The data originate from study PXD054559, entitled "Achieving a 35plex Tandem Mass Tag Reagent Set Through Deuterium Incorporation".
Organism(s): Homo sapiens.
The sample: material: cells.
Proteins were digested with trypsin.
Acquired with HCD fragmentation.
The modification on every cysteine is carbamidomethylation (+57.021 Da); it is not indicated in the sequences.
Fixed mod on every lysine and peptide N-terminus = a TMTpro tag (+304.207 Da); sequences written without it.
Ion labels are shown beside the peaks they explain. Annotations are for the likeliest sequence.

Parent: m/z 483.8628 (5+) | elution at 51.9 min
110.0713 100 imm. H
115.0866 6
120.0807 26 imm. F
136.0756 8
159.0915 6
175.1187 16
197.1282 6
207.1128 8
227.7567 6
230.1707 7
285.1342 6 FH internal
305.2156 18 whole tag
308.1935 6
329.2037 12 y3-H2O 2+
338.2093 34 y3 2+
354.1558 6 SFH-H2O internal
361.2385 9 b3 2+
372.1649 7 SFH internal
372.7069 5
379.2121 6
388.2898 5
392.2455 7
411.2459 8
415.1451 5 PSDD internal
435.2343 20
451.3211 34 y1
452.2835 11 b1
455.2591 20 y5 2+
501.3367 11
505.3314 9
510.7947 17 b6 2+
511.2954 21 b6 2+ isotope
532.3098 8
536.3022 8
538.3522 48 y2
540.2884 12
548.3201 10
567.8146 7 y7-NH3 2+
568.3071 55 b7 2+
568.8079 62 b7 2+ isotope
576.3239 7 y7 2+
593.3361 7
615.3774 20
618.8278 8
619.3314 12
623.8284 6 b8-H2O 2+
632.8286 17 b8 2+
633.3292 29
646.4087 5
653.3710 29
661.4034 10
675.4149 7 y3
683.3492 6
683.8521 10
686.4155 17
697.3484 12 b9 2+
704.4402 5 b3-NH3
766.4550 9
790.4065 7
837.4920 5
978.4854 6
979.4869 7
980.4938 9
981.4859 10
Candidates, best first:
1. FLRPSDDEELSFHSK, probability 98%
PTMs: only the fixed ones
Elemental formula: C96[13C]14H169N23[15N]4O33
Theoretical neutral mass: 2414.2727 Da
Cleavages seen: 10 of 14
Protein match: CWF19-like protein 2 (CWF19L2, Q2TBE0)
Residues the ladder does not order: L2-R3, P4-D6, S11-F12